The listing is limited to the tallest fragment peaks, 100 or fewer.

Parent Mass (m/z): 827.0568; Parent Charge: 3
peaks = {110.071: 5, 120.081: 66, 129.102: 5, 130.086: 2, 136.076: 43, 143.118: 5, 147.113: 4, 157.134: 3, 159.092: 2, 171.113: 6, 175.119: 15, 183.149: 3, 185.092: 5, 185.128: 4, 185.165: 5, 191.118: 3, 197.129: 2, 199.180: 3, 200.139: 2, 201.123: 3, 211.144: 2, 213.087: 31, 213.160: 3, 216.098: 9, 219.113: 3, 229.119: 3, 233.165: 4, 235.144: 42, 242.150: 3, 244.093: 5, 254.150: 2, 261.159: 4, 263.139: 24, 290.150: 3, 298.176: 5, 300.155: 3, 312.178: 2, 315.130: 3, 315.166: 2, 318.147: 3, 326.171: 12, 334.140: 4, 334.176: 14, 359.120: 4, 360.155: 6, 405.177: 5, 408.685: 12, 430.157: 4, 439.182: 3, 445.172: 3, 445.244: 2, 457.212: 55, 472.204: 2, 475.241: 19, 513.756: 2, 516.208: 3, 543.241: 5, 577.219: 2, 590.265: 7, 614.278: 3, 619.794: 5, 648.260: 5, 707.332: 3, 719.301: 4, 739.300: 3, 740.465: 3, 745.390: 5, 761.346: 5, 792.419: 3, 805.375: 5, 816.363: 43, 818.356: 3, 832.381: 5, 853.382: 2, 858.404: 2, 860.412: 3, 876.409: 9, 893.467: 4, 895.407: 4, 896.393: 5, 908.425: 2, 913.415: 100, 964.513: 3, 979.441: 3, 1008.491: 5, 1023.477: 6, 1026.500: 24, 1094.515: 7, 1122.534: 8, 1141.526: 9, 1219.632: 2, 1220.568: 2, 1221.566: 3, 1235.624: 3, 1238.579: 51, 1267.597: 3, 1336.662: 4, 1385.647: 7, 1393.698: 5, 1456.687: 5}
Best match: YVALDQDAFAFPDLPPEDYHR
Conf.: high
Modifications: none
Molecular formula: C115H159N27O35
Intensity explained: 83%
Cleavages seen: 17 of 20
Source protein: FAD-dependent thymidylate synthase (GQ588_02615, A0A857DEC8)
Position in protein: 69-89
Organism: Dehalobacter restrictus
Order not fixed by the main ion series: Y1-V2, L4-Q6
Fragment annotation: 913.415 y7, 120.081 F immonium, 457.212 y7++, 1238.579 y10, 136.076 Y immonium, 816.363 y6, 235.144 a2, 213.087 internal-PD, 1026.500 y8, 263.139 b2, 475.241 y3, 175.119 y1, 334.176 b3, 408.685 y6++, 326.171 internal-PDL, 1141.526 y9, 216.098 internal-DQ-CO, 876.409 b8, 1385.647 y11, 590.265 y4, 1094.515 b10, 360.155 y5++, 171.113 internal-VA, 1023.477 b9, 1008.491 y8-H2O, 896.393 y7-NH3, 1456.687 y12, 805.375 b7, 619.794 y10++, 244.093 internal-DQ, 185.092 internal-PD-CO, 405.177 internal-DAFA, 110.071 H immonium, 143.118 internal-VA-CO, 359.120 internal-DQD, 334.140 internal-DAF, 430.157 internal-DQDA, 895.407 y15++, 185.128 internal-AL, 739.300 internal-PPEDYH, 229.119 internal-LD, 300.155 internal-ALD, 201.123 internal-LD-CO, 191.118 internal-AF-CO, 290.150 internal-AFA, 157.134 internal-AL-CO, 315.130 internal-QDA, 219.113 internal-AF, 439.182 internal-PPED, 1221.566 y10-H2O isotope, 183.149 internal-LP-CO, 472.204 internal-LDQD, 513.756 y8++, 312.178 y2, 211.144 internal-LP, 858.404 b8-H2O, 1220.568 y10-H2O

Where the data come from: The sample material stems from Dehalobacter restrictus. Protease: trypsin. Fragmentation: HCD; instrument: Orbitrap Exploris 480.